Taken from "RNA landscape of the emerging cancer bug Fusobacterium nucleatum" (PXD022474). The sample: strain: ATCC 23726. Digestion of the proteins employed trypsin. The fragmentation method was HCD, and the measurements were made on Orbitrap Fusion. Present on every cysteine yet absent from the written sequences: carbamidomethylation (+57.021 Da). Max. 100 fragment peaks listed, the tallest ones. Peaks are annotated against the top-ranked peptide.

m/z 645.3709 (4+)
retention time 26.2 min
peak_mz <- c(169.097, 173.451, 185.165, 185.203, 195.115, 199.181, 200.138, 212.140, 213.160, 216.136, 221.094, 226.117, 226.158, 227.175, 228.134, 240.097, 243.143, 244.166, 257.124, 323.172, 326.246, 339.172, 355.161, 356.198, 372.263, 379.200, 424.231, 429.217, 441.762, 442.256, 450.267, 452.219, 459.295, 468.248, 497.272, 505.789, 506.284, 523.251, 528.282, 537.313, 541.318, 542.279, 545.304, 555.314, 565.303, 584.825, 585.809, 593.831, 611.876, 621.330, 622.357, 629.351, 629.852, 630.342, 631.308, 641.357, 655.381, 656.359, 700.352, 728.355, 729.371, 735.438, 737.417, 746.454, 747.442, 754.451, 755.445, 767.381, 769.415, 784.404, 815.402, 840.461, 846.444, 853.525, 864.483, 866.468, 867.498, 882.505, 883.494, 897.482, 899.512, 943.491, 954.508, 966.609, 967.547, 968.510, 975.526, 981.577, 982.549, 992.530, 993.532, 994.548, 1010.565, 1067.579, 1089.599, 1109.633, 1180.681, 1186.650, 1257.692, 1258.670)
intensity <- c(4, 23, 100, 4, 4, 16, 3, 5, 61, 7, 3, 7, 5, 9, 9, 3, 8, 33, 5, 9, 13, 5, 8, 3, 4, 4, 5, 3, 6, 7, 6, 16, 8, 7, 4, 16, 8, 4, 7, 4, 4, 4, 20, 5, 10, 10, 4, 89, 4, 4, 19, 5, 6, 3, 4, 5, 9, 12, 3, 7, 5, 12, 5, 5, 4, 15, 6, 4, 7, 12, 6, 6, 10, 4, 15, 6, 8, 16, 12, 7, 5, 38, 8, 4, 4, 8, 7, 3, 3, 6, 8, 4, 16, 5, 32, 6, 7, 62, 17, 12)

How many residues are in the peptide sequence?
A total of 23 residues.

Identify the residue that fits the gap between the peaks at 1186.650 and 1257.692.
The peaks are 71.042 apart, matching alanine (A) with residue mass 71.037.

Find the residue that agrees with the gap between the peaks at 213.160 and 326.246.
The gap amounts to 113.086; the matching residue is leucine or isoleucine (L/I) at residue mass 113.084.

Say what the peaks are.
{"a2": 185.165, "y10 2+": 593.831, "y10": 1186.650, "b2": 213.160, "y2": 244.166, "y9": 1089.599, "y9 2+": 545.304, "y5": 622.357, "y11": 1257.692, "internal LI-CO": 199.181, "internal PPQE": 452.219, "y7": 864.483, "b3": 326.246, "y6": 735.438, "internal PPQEI": 565.303, "y10-H2O 2+": 584.825, "internal LI": 227.175, "internal PPQ": 323.172, "internal IN": 228.134, "y4": 459.295, "internal PQE": 355.161, "internal PQEI": 468.248, "internal SK": 216.136, "y8-NH3": 975.526, "y8": 992.530, "y11 2+ isotope": 629.852, "y2-H2O": 226.158, "y11 2+": 629.351, "y7-NH3 2+": 424.231, "internal QQ": 257.124, "internal PP": 195.115, "internal YSK": 379.200, "y3": 372.263, "b9": 966.609, "internal PQEIY": 631.308, "internal AP": 169.097}

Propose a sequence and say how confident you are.
1. IVLINKGEVQQVAPPQEIYSKPK (confidence 99%)

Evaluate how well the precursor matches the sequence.
The computed m/z is 645.3705; the error is therefore +0.6 ppm.

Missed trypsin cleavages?
It contains 1, located after K6.

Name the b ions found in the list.
b2, b3 and b9.

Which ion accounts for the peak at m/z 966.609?
You are looking at b9 at m/z 966.609, which corresponds to the first 9 residues (IVLINKGEV), charge 1+.